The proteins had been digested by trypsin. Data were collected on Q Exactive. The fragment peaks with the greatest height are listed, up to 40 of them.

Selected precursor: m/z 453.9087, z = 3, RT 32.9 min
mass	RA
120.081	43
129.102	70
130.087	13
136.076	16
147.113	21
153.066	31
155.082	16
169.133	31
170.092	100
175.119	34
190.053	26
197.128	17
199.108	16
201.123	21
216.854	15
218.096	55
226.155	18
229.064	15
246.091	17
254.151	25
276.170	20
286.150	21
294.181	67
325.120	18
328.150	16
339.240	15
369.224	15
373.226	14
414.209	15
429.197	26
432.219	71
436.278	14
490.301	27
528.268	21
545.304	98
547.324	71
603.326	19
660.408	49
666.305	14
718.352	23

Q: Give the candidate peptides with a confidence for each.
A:
1. TPTEVSSILEQR, 0.99

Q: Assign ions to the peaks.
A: 175.119 = y1; 432.219 = y3; 545.304 = y4; 199.108 = b2; 429.197 = b4; 528.268 = b5; 286.150 = y2-NH3; 414.209 = y3-H2O; 328.150 = internal PTE

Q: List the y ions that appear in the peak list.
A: y1, y3 and y4.